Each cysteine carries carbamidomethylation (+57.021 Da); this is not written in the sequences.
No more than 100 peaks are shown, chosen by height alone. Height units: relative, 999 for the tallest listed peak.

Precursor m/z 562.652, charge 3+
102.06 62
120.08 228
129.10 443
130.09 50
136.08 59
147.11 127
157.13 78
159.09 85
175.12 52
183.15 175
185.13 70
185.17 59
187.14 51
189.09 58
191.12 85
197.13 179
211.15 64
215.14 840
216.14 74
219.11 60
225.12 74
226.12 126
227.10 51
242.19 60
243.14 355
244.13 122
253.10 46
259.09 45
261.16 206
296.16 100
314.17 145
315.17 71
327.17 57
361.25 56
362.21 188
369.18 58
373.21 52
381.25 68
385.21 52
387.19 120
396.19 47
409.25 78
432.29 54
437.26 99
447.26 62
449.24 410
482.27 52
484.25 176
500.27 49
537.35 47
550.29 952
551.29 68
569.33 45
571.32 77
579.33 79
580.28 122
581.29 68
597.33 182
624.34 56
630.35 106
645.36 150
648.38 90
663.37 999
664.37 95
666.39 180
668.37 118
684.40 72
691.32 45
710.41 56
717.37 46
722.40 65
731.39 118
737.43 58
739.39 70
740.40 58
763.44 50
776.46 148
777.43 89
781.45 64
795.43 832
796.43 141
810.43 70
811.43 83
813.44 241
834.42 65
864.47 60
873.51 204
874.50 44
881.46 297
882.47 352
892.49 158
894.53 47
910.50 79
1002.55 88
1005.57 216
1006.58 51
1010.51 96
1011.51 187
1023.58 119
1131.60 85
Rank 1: ELALKEEPILTSTNK
Match probability: 99%
Mods: none
Molecular formula: C74H128N18O26
Cleavages seen: 13 of 14
Order not shown by the fragments: E1-L2
Fragment matches: 147.11 -> y1 +K; 261.16 -> y2 +N; 362.21 -> y3 +T; 449.24 -> y4 +S; 225.12 -> y4^2; 550.29 -> y5 +T; 663.37 -> y6 +L; 776.46 -> y7 +I; 873.51 -> y8 +P; 437.26 -> y8^2; 1002.55 -> y9 +E; 1131.60 -> y10 +E; 630.35 -> y11^2 +K; 722.40 -> y13^2 +AL; 243.14 -> b2 +EL; 314.17 -> b3 +A; 684.40 -> b6 +LKE; 813.44 -> b7 +E; 910.50 -> b8 +P; 1023.58 -> b9 +I; 129.10 -> y1-18; 130.09 -> y1-17; 244.13 -> y2-17; 645.36 -> y6-18; 296.16 -> b3-18; 409.25 -> b4-18; 537.35 -> b5-18; 666.39 -> b6-18; 795.43 -> b7-18; 892.49 -> b8-18; 1005.57 -> b9-18; 102.06 -> a1; 215.14 -> a2; 157.13 -> int(LA-28); 183.15 -> int(PI-28); 185.13 -> int(LA); 189.09 -> int(TS); 211.15 -> int(PI); 227.10 -> int(EP); 242.19 -> int(LK); 259.09 -> int(EE); 369.18 -> int(KEE-18); 387.19 -> int(KEE); 484.25 -> int(KEEP); 500.27 -> int(LKEE); 216.14 -> a2 M+1; 315.17 -> b3 M+1; 551.29 -> y5 M+1; 664.37 -> y6 M+1; 796.43 -> b7-18 M+1; 1006.58 -> b9-18 M+1

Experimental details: Cleavage enzyme: trypsin. MS/MS on Orbitrap Fusion Lumos, fragmentation by HCD.